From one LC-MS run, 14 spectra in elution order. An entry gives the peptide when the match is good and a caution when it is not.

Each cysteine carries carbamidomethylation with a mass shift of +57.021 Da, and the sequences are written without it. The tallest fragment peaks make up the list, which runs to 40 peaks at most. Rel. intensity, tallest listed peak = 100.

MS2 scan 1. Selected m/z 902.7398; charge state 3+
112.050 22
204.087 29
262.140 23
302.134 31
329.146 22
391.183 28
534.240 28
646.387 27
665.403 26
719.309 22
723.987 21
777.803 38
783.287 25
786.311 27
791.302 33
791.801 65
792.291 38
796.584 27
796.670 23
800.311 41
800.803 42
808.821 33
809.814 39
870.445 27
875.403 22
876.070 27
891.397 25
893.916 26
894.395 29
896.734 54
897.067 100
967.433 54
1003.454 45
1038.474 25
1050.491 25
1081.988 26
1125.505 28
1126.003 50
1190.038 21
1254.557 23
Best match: QAEQSSAAGQDGEAGRM(ox)DTEEARPAK (possible)
Observed mass: 2705.198 Da
Assignments:
112.050 22 n/a
204.087 29 n/a
262.140 23 n/a
302.134 31 n/a
329.146 22 b(3)
391.183 28 n/a
534.240 28 n/a
646.387 27 n/a
665.403 26 n/a
719.309 22 n/a
723.987 21 n/a
777.803 38 n/a
783.287 25 n/a
786.311 27 n/a
791.302 33 n/a
791.801 65 n/a
792.291 38 n/a
796.584 27 n/a
796.670 23 n/a
800.311 41 n/a
800.803 42 n/a
808.821 33 n/a
809.814 39 n/a
870.445 27 n/a
875.403 22 n/a
876.070 27 n/a
891.397 25 n/a
893.916 26 n/a
894.395 29 n/a
896.734 54 p-H2O^3
897.067 100 p-NH3^3
967.433 54 y(18)^2
1003.454 45 n/a
1038.474 25 y(20)^2
1050.491 25 n/a
1081.988 26 y(21)^2
1125.505 28 y(22)^2
1126.003 50 y(22)^2 iso1
1190.038 21 n/a
1254.557 23 n/a

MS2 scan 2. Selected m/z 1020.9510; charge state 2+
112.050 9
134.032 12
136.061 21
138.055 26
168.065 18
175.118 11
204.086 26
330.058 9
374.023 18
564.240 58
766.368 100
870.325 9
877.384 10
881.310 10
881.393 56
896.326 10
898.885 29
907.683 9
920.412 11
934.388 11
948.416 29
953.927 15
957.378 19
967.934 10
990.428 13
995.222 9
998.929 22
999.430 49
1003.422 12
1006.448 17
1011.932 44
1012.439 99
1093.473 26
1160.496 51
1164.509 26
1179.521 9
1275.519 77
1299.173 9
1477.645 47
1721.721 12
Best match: YREDANQAPDDSASTTGSR (probable)
Precursor mass error: +4.6 ppm; Observed mass: 2039.887 Da
Assignments:
112.050 9 n/a
134.032 12 n/a
136.061 21 n/a
138.055 26 n/a
168.065 18 n/a
175.118 11 y(1)
204.086 26 n/a
330.058 9 n/a
374.023 18 n/a
564.240 58 b(4)
766.368 100 y(8)
870.325 9 n/a
877.384 10 b(7)
881.310 10 n/a
881.393 56 y(9)
896.326 10 n/a
898.885 29 n/a
907.683 9 n/a
920.412 11 n/a
934.388 11 n/a
948.416 29 b(8)
953.927 15 n/a
957.378 19 n/a
967.934 10 n/a
990.428 13 n/a
995.222 9 n/a
998.929 22 n/a
999.430 49 n/a
1003.422 12 n/a
1006.448 17 n/a
1011.932 44 p-H2O^2
1012.439 99 p-NH3^2
1093.473 26 y(11)
1160.496 51 b(10)
1164.509 26 y(12)
1179.521 9 n/a
1275.519 77 b(11)
1299.173 9 n/a
1477.645 47 y(15)
1721.721 12 y(17)

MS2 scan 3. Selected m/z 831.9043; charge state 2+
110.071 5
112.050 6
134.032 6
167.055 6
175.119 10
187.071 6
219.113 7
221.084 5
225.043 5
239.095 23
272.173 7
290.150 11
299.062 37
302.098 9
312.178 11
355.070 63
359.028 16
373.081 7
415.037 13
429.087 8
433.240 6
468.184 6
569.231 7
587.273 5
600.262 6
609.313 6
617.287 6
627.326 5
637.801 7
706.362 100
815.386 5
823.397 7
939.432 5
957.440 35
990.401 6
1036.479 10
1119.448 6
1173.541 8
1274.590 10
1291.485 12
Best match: FAAVTHSQDPPAEHR (confident)
Precursor mass error: +1.8 ppm; Observed mass: 1661.794 Da
Assignments:
110.071 5 imm(H)
112.050 6 n/a
134.032 6 n/a
167.055 6 n/a
175.119 10 y(1)
187.071 6 n/a
219.113 7 b(2)
221.084 5 n/a
225.043 5 n/a
239.095 23 n/a
272.173 7 n/a
290.150 11 b(3)
299.062 37 n/a
302.098 9 n/a
312.178 11 y(2)
355.070 63 n/a
359.028 16 n/a
373.081 7 n/a
415.037 13 n/a
429.087 8 n/a
433.240 6 n/a
468.184 6 int. HSQD
569.231 7 n/a
587.273 5 y(10)^2
600.262 6 n/a
609.313 6 y(5)
617.287 6 n/a
627.326 5 b(6)
637.801 7 y(11)^2
706.362 100 y(6)
815.386 5 n/a
823.397 7 p-NH3^2
939.432 5 b(9)-H2O
957.440 35 b(9)
990.401 6 n/a
1036.479 10 y(9)
1119.448 6 n/a
1173.541 8 y(10)
1274.590 10 y(11)
1291.485 12 n/a

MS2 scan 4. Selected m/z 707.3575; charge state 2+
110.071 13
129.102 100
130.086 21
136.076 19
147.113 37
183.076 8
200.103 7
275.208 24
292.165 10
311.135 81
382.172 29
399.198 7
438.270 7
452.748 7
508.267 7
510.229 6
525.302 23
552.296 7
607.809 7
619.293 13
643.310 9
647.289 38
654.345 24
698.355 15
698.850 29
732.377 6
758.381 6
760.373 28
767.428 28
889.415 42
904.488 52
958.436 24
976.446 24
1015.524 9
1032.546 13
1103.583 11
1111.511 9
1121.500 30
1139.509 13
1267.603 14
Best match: (pyro)-QAQAQHLESYKK (confident)
Precursor mass error: -3.1 ppm; Observed mass: 1412.700 Da
Assignments:
110.071 13 imm(H)
129.102 100 y(1)-H2O
130.086 21 y(1)-NH3
136.076 19 imm(Y)
147.113 37 y(1)
183.076 8 b(2)
200.103 7 int. AQ
275.208 24 y(2)
292.165 10 int. YK
311.135 81 b(3)
382.172 29 b(4)
399.198 7 int. AQAQ
438.270 7 y(3)
452.748 7 y(7)^2
508.267 7 n/a
510.229 6 b(5)
525.302 23 y(4)
552.296 7 y(9)^2
607.809 7 y(10)-NH3^2
619.293 13 a(6)
643.310 9 n/a
647.289 38 b(6)
654.345 24 y(5)
698.355 15 p-H2O^2
698.850 29 p-NH3^2
732.377 6 a(7)
758.381 6 n/a
760.373 28 b(7)
767.428 28 y(6)
889.415 42 b(8)
904.488 52 y(7)
958.436 24 b(9)-H2O
976.446 24 b(9)
1015.524 9 y(8)-NH3
1032.546 13 y(8)
1103.583 11 y(9)
1111.511 9 a(10)
1121.500 30 b(10)-H2O
1139.509 13 b(10)
1267.603 14 b(11)

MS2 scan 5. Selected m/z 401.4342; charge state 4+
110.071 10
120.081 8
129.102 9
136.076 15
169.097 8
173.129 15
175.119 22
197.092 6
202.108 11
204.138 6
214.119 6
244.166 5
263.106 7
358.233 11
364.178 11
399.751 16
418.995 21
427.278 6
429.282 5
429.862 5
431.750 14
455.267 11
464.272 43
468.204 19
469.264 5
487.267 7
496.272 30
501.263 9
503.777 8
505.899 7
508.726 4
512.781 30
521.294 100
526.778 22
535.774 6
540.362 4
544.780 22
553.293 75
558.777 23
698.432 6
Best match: SIDRDYDRDYER (probable)
Precursor mass error: +0.4 ppm; Observed mass: 1601.708 Da
Assignments:
110.071 10 n/a
120.081 8 n/a
129.102 9 n/a
136.076 15 imm(Y)
169.097 8 n/a
173.129 15 a(2)
175.119 22 y(1)
197.092 6 n/a
202.108 11 n/a
204.138 6 n/a
214.119 6 n/a
244.166 5 n/a
263.106 7 n/a
358.233 11 n/a
364.178 11 n/a
399.751 16 n/a
418.995 21 n/a
427.278 6 n/a
429.282 5 n/a
429.862 5 y(9)^3
431.750 14 n/a
455.267 11 n/a
464.272 43 n/a
468.204 19 y(10)^3
469.264 5 n/a
487.267 7 n/a
496.272 30 n/a
501.263 9 n/a
503.777 8 n/a
505.899 7 y(11)^3
508.726 4 y(7)^2
512.781 30 n/a
521.294 100 n/a
526.778 22 n/a
535.774 6 n/a
540.362 4 n/a
544.780 22 n/a
553.293 75 n/a
558.777 23 n/a
698.432 6 n/a

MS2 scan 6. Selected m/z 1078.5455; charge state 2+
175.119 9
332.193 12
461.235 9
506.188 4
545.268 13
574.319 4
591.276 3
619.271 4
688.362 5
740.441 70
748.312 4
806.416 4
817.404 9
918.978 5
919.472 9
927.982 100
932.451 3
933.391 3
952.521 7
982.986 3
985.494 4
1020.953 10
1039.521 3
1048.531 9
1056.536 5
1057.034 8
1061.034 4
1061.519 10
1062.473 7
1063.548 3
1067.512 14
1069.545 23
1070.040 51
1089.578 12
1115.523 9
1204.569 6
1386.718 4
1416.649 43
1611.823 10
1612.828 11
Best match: SVDSRPQPAEHPDHLTITR (probable)
Precursor mass error: -0.3 ppm; Observed mass: 2155.076 Da
Assignments:
175.119 9 y(1)
332.193 12 n/a
461.235 9 n/a
506.188 4 n/a
545.268 13 b(5)
574.319 4 n/a
591.276 3 n/a
619.271 4 n/a
688.362 5 n/a
740.441 70 y(6)
748.312 4 n/a
806.416 4 y(14)^2
817.404 9 n/a
918.978 5 y(16)-H2O^2
919.472 9 y(16)-NH3^2
927.982 100 y(16)^2
932.451 3 b(17)-NH3^2
933.391 3 n/a
952.521 7 y(8)
982.986 3 n/a
985.494 4 y(17)^2
1020.953 10 n/a
1039.521 3 a(10)
1048.531 9 n/a
1056.536 5 n/a
1057.034 8 n/a
1061.034 4 n/a
1061.519 10 n/a
1062.473 7 n/a
1063.548 3 n/a
1067.512 14 b(10)
1069.545 23 p-H2O^2
1070.040 51 p-NH3^2
1089.578 12 y(9)
1115.523 9 n/a
1204.569 6 b(11)
1386.718 4 y(12)
1416.649 43 b(13)
1611.823 10 y(14)
1612.828 11 y(14) iso1

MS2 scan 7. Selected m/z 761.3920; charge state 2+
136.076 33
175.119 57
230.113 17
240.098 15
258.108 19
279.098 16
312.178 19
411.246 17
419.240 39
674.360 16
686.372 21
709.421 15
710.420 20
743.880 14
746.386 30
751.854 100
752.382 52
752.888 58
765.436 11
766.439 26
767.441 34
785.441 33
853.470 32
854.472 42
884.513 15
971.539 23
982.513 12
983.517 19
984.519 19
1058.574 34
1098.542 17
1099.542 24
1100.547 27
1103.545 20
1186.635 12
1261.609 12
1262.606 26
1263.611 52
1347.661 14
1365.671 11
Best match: SSGSGASSVVQRPFR (possible)
Observed mass: 1520.769 Da
Assignments:
136.076 33 n/a
175.119 57 y(1)
230.113 17 n/a
240.098 15 n/a
258.108 19 n/a
279.098 16 n/a
312.178 19 n/a
411.246 17 n/a
419.240 39 y(3)
674.360 16 y(13)^2
686.372 21 y(5)-NH3
709.421 15 n/a
710.420 20 n/a
743.880 14 n/a
746.386 30 n/a
751.854 100 n/a
752.382 52 p-H2O^2
752.888 58 p-H2O^2 iso1
765.436 11 n/a
766.439 26 n/a
767.441 34 n/a
785.441 33 y(6)-NH3
853.470 32 n/a
854.472 42 n/a
884.513 15 y(7)-NH3
971.539 23 y(8)-NH3
982.513 12 n/a
983.517 19 n/a
984.519 19 n/a
1058.574 34 y(9)-NH3
1098.542 17 n/a
1099.542 24 n/a
1100.547 27 n/a
1103.545 20 b(12)
1186.635 12 y(11)-NH3
1261.609 12 n/a
1262.606 26 n/a
1263.611 52 n/a
1347.661 14 b(14)
1365.671 11 n/a

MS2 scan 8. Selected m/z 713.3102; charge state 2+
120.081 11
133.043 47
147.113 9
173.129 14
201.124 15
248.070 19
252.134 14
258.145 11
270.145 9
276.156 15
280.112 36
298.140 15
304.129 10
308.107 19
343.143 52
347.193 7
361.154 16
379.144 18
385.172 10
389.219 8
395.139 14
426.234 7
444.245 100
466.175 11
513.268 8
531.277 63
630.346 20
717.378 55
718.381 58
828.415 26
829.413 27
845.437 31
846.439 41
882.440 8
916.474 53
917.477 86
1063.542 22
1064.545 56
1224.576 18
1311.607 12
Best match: EEEENESFGLSR (possible)
Observed mass: 1424.606 Da
Assignments:
120.081 11 imm(F)
133.043 47 n/a
147.113 9 n/a
173.129 14 n/a
201.124 15 n/a
248.070 19 n/a
252.134 14 n/a
258.145 11 n/a
270.145 9 n/a
276.156 15 n/a
280.112 36 n/a
298.140 15 n/a
304.129 10 n/a
308.107 19 n/a
343.143 52 n/a
347.193 7 n/a
361.154 16 n/a
379.144 18 n/a
385.172 10 n/a
389.219 8 n/a
395.139 14 n/a
426.234 7 n/a
444.245 100 n/a
466.175 11 n/a
513.268 8 n/a
531.277 63 n/a
630.346 20 n/a
717.378 55 n/a
718.381 58 n/a
828.415 26 n/a
829.413 27 n/a
845.437 31 n/a
846.439 41 n/a
882.440 8 n/a
916.474 53 n/a
917.477 86 n/a
1063.542 22 n/a
1064.545 56 n/a
1224.576 18 n/a
1311.607 12 n/a
Looks chimeric with: LSCFAQSVSPAEK, charge 2, m/z 712.35; its peaks: 147.113 [y(1)]; 201.124 [b(2)]; 276.156 [y(2)]; 347.193 [y(3)]; 361.154 [b(3)]; 444.245 [y(4)]; 531.277 [y(5)]; 630.346 [y(6)]; 717.378 [y(7)]; 845.437 [y(8)]; 916.474 [y(9)]; 1063.542 [y(10)]

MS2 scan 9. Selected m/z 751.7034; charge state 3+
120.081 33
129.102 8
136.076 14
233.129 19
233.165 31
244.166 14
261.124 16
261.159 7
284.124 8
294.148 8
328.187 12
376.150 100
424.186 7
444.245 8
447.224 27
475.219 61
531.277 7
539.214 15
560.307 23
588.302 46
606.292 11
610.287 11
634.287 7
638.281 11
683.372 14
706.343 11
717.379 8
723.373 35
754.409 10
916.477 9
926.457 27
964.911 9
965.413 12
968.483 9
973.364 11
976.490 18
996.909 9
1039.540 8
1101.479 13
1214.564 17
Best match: DSVGGEGDREVLLGDAGPGDLPK (probable)
Precursor mass error: -1.6 ppm; Observed mass: 2252.088 Da
Assignments:
120.081 33 n/a
129.102 8 y(1)-H2O
136.076 14 n/a
233.129 19 n/a
233.165 31 n/a
244.166 14 y(2)
261.124 16 n/a
261.159 7 n/a
284.124 8 b(3)-H2O
294.148 8 n/a
328.187 12 n/a
376.150 100 n/a
424.186 7 n/a
444.245 8 n/a
447.224 27 n/a
475.219 61 n/a
531.277 7 n/a
539.214 15 n/a
560.307 23 n/a
588.302 46 n/a
606.292 11 n/a
610.287 11 n/a
634.287 7 n/a
638.281 11 n/a
683.372 14 y(7)
706.343 11 n/a
717.379 8 n/a
723.373 35 n/a
754.409 10 y(8)
916.477 9 n/a
926.457 27 y(10)
964.911 9 n/a
965.413 12 n/a
968.483 9 n/a
973.364 11 n/a
976.490 18 y(20)^2
996.909 9 n/a
1039.540 8 y(11)
1101.479 13 b(11)
1214.564 17 b(12)

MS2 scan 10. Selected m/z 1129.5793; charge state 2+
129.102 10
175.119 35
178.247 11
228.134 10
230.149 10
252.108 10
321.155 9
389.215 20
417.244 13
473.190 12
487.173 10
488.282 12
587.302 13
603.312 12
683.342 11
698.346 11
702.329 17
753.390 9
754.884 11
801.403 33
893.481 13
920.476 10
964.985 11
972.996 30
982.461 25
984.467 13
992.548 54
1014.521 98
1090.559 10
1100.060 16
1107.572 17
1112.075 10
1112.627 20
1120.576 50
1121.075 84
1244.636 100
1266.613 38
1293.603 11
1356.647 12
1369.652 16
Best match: LAESQTRLDHDVAAAVSGVYR (probable)
Precursor mass error: -0.5 ppm; Observed mass: 2257.144 Da
Assignments:
129.102 10 n/a
175.119 35 y(1)
178.247 11 n/a
228.134 10 n/a
230.149 10 n/a
252.108 10 n/a
321.155 9 y(2)-NH3
389.215 20 n/a
417.244 13 n/a
473.190 12 n/a
487.173 10 n/a
488.282 12 n/a
587.302 13 n/a
603.312 12 n/a
683.342 11 b(12)^2
698.346 11 n/a
702.329 17 n/a
753.390 9 n/a
754.884 11 n/a
801.403 33 n/a
893.481 13 y(9)
920.476 10 y(17)-H2O^2
964.985 11 n/a
972.996 30 y(18)^2
982.461 25 n/a
984.467 13 n/a
992.548 54 y(10)
1014.521 98 b(9)
1090.559 10 y(11)-NH3
1100.060 16 n/a
1107.572 17 y(11)
1112.075 10 n/a
1112.627 20 n/a
1120.576 50 p-H2O^2
1121.075 84 p-NH3^2
1244.636 100 y(12)
1266.613 38 b(11)
1293.603 11 n/a
1356.647 12 n/a
1369.652 16 n/a

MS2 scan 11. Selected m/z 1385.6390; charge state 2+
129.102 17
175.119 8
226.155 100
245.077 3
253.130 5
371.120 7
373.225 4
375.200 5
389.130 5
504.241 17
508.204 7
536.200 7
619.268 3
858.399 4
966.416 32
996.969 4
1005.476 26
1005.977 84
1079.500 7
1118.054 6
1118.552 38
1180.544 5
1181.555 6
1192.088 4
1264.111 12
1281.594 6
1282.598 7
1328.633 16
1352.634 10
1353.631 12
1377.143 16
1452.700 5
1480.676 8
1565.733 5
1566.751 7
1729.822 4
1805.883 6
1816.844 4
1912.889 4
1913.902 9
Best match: DESGFPKPPSYNVATTLPSYDEAER (confident)
Precursor mass error: -4.9 ppm; Observed mass: 2769.263 Da
Assignments:
129.102 17 n/a
175.119 8 y(1)
226.155 100 n/a
245.077 3 b(2)
253.130 5 n/a
371.120 7 b(4)-H2O
373.225 4 int. FPK
375.200 5 y(3)
389.130 5 b(4)
504.241 17 y(4)
508.204 7 a(5)
536.200 7 b(5)
619.268 3 y(5)
858.399 4 b(8)
966.416 32 y(8)
996.969 4 y(18)-NH3^2
1005.476 26 y(18)^2
1005.977 84 n/a
1079.500 7 y(9)
1118.054 6 y(20)^2
1118.552 38 n/a
1180.544 5 y(10)
1181.555 6 y(10) iso1
1192.088 4 n/a
1264.111 12 n/a
1281.594 6 y(11)
1282.598 7 y(11) iso1
1328.633 16 n/a
1352.634 10 y(12)
1353.631 12 y(12) iso1
1377.143 16 p-NH3^2
1452.700 5 n/a
1480.676 8 n/a
1565.733 5 y(14)
1566.751 7 n/a
1729.822 4 n/a
1805.883 6 n/a
1816.844 4 n/a
1912.889 4 y(17)
1913.902 9 n/a

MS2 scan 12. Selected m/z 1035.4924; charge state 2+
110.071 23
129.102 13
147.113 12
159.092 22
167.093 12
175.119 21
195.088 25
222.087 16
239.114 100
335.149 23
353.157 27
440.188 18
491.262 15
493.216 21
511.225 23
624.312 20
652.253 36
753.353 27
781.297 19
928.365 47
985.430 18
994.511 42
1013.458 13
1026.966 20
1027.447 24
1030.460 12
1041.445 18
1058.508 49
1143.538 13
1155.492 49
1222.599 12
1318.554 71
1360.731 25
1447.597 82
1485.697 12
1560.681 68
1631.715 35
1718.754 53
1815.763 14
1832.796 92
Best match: VADWLAQNNPPQM(ox)VWER (possible)
Observed mass: 2068.970 Da
Assignments:
110.071 23 n/a
129.102 13 n/a
147.113 12 n/a
159.092 22 imm(W)
167.093 12 n/a
175.119 21 y(1)
195.088 25 n/a
222.087 16 n/a
239.114 100 n/a
335.149 23 n/a
353.157 27 n/a
440.188 18 n/a
491.262 15 n/a
493.216 21 n/a
511.225 23 n/a
624.312 20 n/a
652.253 36 n/a
753.353 27 n/a
781.297 19 n/a
928.365 47 n/a
985.430 18 n/a
994.511 42 y(8)-CH4SO
1013.458 13 n/a
1026.966 20 p-NH3^2
1027.447 24 n/a
1030.460 12 n/a
1041.445 18 n/a
1058.508 49 y(8)
1143.538 13 n/a
1155.492 49 n/a
1222.599 12 y(10)-CH4SO
1318.554 71 n/a
1360.731 25 n/a
1447.597 82 n/a
1485.697 12 y(12)
1560.681 68 n/a
1631.715 35 n/a
1718.754 53 n/a
1815.763 14 n/a
1832.796 92 n/a

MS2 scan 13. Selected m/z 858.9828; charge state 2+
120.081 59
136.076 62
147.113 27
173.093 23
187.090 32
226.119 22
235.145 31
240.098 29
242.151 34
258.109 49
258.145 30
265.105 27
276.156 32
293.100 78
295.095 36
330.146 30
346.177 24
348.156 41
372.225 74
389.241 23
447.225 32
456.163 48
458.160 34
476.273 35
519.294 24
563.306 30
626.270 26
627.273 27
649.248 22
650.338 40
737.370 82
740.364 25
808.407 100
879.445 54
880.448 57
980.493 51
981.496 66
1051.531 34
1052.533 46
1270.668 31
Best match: LQQGLLVDFLAFPQK (probable)
Precursor mass error: -5.8 ppm; Observed mass: 1715.951 Da
Assignments:
120.081 59 imm(F)
136.076 62 n/a
147.113 27 y(1)
173.093 23 n/a
187.090 32 n/a
226.119 22 n/a
235.145 31 n/a
240.098 29 n/a
242.151 34 b(2)
258.109 49 n/a
258.145 30 y(2)-NH3
265.105 27 n/a
276.156 32 n/a
293.100 78 n/a
295.095 36 n/a
330.146 30 n/a
346.177 24 n/a
348.156 41 n/a
372.225 74 y(3)
389.241 23 n/a
447.225 32 n/a
456.163 48 n/a
458.160 34 n/a
476.273 35 n/a
519.294 24 y(4)
563.306 30 n/a
626.270 26 n/a
627.273 27 n/a
649.248 22 n/a
650.338 40 n/a
737.370 82 n/a
740.364 25 n/a
808.407 100 n/a
879.445 54 n/a
880.448 57 n/a
980.493 51 n/a
981.496 66 n/a
1051.531 34 n/a
1052.533 46 n/a
1270.668 31 n/a

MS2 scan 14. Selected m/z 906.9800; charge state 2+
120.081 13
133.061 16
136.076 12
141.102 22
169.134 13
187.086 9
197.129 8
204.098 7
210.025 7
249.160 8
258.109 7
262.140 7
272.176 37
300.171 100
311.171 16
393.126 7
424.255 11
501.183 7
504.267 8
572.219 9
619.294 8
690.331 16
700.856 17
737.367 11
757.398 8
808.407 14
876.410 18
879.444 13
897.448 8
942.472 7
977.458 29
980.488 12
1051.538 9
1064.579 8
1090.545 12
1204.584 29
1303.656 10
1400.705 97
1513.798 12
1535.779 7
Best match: LWLPVNLTWADLEDK (confident)
Precursor mass error: -0.2 ppm; Observed mass: 1811.945 Da
Assignments:
120.081 13 n/a
133.061 16 n/a
136.076 12 n/a
141.102 22 n/a
169.134 13 int. PV-CO
187.086 9 n/a
197.129 8 int. PV
204.098 7 n/a
210.025 7 n/a
249.160 8 n/a
258.109 7 n/a
262.140 7 y(2)
272.176 37 a(2)
300.171 100 b(2)
311.171 16 int. PVN
393.126 7 n/a
424.255 11 int. LPVN
501.183 7 n/a
504.267 8 y(4)
572.219 9 n/a
619.294 8 y(5)
690.331 16 y(6)
700.856 17 y(12)^2
737.367 11 n/a
757.398 8 y(13)^2
808.407 14 n/a
876.410 18 y(7)
879.444 13 n/a
897.448 8 n/a
942.472 7 n/a
977.458 29 y(8)
980.488 12 n/a
1051.538 9 n/a
1064.579 8 n/a
1090.545 12 y(9)
1204.584 29 y(10)
1303.656 10 y(11)
1400.705 97 y(12)
1513.798 12 y(13)
1535.779 7 n/a

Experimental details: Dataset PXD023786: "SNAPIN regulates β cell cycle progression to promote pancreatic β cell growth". The biological material was derived from Mus musculus. The sample: strain: Min6; material: pancreatic beta cell line cells; treatment: anti-Flag pull-down; extract: Flag immunoprecipitation eluate. Protease: trypsin. The instrument was Orbitrap Fusion Lumos, and the fragmentation method was HCD.